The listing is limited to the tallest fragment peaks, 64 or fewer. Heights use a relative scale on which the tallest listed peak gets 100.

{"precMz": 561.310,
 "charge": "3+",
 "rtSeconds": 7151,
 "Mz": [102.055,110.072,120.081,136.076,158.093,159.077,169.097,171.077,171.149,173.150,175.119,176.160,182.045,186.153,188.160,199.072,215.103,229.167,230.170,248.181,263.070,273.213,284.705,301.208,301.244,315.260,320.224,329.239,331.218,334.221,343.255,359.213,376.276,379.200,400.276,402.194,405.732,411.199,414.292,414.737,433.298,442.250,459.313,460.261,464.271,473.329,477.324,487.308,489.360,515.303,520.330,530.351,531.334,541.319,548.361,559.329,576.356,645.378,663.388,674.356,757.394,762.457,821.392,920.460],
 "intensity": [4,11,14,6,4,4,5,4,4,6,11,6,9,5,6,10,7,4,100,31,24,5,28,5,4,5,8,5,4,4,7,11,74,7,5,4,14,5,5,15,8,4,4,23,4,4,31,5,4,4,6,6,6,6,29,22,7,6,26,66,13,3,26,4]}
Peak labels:
376.276  y1+
477.324  y2+
548.361  y3+
663.388  y4+
762.457  y5+
359.213  b1+
460.261  b2+
559.329  b3+
674.356  b4+
821.392  b5+
920.460  b6+
459.313  y2-H2O+
530.351  y3-H2O+
645.378  y4-H2O+
442.250  b2-H2O+
541.319  b3-H2O+
757.394  b5-CH4SO+
331.218  a1+
531.334  a3+
215.103  internal VD
263.070  internal DM(+15.99)
102.055  imm. E
230.170  tag ion
Ranking:
1. (+229.16)-ETVDM(+15.99)VVDATK(+229.16), probability 99%
Molecular formula: C66[13C]8H126N14[15N]2O25S | Theoretical neutral mass: 1680.9010 Da | Share of listed intensity explained: 62% | Bonds covered: 10 of 10 | Neutral mass: 1680.908 Da | Order not shown by the fragments: none

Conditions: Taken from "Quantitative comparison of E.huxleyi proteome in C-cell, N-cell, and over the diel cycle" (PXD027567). The sample was sourced from Emiliania huxleyi. The proteins were cleaved with trypsin. Acquisition details: instrument Q Exactive HF, fragmentation HCD.